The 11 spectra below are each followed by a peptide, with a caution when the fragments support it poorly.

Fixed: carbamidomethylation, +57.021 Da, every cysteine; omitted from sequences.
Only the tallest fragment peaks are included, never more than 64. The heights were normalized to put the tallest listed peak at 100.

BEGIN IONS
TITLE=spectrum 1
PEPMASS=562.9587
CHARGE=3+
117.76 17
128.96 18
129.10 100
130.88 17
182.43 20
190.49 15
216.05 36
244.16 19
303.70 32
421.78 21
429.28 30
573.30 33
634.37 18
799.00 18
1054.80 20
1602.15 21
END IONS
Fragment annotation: nothing assigned
Peptide: no peptide assigned

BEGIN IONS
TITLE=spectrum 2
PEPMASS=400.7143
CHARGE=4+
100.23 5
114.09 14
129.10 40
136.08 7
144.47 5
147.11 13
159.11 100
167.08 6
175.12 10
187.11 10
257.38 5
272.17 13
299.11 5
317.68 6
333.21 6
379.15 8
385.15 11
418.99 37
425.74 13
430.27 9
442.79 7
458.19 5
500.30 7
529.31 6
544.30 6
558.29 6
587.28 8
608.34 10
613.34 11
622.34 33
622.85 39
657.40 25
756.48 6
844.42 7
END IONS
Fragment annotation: nothing assigned
Peptide: no confident match

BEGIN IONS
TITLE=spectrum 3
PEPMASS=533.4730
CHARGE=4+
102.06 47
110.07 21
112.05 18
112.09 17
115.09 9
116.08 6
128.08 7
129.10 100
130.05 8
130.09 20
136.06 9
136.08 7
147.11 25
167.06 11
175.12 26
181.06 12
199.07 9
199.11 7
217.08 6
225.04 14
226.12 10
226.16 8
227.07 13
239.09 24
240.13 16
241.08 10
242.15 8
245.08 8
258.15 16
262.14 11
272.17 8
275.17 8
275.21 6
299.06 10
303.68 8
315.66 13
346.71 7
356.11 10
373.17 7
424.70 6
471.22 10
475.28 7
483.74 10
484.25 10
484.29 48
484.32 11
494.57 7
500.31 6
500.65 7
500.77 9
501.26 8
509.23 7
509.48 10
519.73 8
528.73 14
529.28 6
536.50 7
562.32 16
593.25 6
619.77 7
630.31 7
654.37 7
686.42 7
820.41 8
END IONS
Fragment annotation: nothing assigned
Peptide: unassigned

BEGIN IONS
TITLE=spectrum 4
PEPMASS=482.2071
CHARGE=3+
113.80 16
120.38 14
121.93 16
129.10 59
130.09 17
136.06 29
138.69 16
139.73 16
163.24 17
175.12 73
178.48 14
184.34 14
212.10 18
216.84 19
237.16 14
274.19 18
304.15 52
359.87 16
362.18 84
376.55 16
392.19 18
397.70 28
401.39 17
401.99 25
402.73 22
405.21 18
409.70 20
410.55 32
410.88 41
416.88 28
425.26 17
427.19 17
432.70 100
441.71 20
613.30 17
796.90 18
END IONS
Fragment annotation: nothing assigned
Peptide: unidentified

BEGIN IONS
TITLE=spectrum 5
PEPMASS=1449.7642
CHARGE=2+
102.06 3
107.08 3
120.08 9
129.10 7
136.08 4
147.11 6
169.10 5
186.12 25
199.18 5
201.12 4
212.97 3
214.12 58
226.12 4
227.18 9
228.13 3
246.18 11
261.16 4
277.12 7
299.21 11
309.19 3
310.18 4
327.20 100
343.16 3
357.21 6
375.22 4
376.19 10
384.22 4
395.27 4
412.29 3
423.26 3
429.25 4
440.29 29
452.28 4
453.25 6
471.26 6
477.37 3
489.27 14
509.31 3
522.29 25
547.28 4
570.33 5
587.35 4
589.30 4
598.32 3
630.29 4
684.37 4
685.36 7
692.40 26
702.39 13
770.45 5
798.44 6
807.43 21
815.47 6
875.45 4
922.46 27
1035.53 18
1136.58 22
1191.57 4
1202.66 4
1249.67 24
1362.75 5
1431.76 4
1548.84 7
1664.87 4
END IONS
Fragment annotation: nothing assigned
Peptide: no confident match

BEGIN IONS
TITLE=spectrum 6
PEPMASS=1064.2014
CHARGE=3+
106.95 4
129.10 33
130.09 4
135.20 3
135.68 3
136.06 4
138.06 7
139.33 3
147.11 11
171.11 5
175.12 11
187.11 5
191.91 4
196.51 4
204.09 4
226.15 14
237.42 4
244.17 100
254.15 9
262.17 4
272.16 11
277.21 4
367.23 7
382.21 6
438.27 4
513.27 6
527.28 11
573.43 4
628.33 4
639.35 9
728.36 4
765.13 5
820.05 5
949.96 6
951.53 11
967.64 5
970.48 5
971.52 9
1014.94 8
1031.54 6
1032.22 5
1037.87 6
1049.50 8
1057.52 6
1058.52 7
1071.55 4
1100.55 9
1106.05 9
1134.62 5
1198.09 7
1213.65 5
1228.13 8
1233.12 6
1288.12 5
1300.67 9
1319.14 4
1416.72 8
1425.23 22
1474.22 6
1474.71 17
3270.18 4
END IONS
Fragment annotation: {"y1": 147.11, "y2": 244.17, "y5": 527.28, "y6": 628.33, "y9": 971.52, "y10": 1100.55, "y11": 1213.65, "y12": 1300.67, "y20^2": 1071.55, "b2": 171.11, "b3": 272.16, "b10": 1049.50, "b27^2": 1416.72, "b28^2": 1474.22, "y1-H2O": 129.10, "y1-NH3": 130.09, "y2-H2O": 226.15, "b3-H2O": 254.15, "b4-H2O": 367.23, "b5-H2O": 438.27, "b7-H3PO4": 639.35, "b10-H3PO4": 951.53, "b28-H3PO4^2": 1425.23, "parent-H3PO4^3": 1031.54, "parent-NH3^3": 1058.52, "internal-SV": 187.11, "b28^2 M+1": 1474.71}
Peptide: AVTIANS(ph)PSKPSEKDSVVSLESQKTPADPK (more likely than not, 75%) or AVTIANSPS(ph)KPSEKDSVVSLESQKTPADPK (less likely, 10%)
The doubt is over which residue is modified.

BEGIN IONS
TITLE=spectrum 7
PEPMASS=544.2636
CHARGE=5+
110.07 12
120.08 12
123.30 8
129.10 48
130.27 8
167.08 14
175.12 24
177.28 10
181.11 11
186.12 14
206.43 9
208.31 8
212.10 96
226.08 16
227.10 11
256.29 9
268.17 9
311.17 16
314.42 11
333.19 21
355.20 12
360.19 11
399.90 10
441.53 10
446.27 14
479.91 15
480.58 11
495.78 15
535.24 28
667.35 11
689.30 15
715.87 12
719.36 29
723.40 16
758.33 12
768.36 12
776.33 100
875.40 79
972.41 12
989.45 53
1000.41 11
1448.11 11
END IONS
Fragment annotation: nothing assigned
Peptide: unknown

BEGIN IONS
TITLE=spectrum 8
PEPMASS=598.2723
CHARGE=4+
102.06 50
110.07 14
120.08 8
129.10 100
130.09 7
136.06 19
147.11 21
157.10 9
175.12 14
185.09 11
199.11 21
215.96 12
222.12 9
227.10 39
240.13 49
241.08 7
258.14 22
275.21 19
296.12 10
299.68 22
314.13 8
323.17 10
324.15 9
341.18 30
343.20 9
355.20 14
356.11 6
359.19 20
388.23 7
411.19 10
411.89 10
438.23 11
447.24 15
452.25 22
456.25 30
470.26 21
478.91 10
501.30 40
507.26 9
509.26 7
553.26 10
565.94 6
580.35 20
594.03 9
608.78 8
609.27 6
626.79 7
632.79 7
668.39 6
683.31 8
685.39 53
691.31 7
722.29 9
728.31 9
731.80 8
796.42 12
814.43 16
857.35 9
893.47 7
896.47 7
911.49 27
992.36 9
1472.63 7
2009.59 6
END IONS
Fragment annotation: {"y1": 147.11, "y2": 275.21, "y4": 501.30, "y5^2": 299.68, "y6": 685.39, "y6^2": 343.20, "y7": 814.43, "y8": 911.49, "y8^2": 456.25, "b2": 258.14, "y1-H2O": 129.10, "y1-NH3": 130.09, "y5-H2O": 580.35, "y7-H2O": 796.42, "y8-H2O": 893.47, "y8-H2O^2": 447.24, "b2-H2O": 240.13, "b3-H3PO4": 341.18, "b4-H3PO4": 438.23, "b11-H3PO4^2": 626.79, "b12-H3PO4^2": 691.31, "a1": 102.06, "internal-PS-CO": 157.10, "internal-PS": 185.09, "internal-EP-CO": 199.11, "internal-EP": 227.10, "internal-PES-H2O": 296.12, "internal-PES": 314.13, "internal-PPE": 324.15, "internal-PKE": 355.20, "internal-PESP": 411.19, "internal-PPEK": 452.25, "internal-PKEEDE": 728.31}
Peptide: EKT(ph)PSPKEEDEEPESPPEKK (about even, 50%) or EKTPS(ph)PKEEDEEPESPPEKK (about even, 50%)
The doubt is over which residue is modified.

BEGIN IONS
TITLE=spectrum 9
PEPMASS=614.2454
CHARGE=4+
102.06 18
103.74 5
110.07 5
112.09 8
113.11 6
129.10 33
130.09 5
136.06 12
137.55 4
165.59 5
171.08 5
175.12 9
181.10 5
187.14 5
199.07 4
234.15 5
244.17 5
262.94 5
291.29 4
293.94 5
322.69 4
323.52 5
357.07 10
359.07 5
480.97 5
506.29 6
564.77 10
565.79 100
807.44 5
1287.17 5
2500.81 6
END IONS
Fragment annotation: nothing assigned
Peptide: no confident match

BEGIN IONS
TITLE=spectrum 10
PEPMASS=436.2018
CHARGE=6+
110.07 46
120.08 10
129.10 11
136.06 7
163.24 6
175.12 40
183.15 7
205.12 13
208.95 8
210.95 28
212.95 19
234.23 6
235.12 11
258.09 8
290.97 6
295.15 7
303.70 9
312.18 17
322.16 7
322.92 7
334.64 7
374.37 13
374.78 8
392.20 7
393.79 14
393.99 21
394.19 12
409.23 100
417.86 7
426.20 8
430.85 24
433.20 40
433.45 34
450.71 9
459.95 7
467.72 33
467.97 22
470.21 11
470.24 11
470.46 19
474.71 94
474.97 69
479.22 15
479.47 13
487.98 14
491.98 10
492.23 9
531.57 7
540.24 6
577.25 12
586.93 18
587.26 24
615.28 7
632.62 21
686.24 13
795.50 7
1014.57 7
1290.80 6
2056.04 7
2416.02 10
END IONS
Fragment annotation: nothing assigned
Peptide: unidentified

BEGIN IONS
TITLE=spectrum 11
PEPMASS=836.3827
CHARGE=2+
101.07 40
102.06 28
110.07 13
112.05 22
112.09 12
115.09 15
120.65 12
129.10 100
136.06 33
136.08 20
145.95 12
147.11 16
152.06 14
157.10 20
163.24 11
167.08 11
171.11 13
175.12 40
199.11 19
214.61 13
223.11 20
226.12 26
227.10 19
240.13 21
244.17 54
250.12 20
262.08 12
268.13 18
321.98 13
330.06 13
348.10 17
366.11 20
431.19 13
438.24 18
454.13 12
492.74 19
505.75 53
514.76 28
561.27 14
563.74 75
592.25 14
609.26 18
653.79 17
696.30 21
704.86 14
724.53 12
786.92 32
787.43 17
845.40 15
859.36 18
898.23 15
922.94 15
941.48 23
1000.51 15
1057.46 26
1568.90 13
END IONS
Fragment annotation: nothing assigned
Peptide: no peptide assigned

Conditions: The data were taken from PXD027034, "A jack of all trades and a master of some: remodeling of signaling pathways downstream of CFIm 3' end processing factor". The sample is from Homo sapiens. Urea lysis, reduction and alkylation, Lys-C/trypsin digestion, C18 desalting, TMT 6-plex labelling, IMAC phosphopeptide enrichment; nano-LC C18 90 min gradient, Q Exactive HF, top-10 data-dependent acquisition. The instrument in this experiment was Q Exactive HF.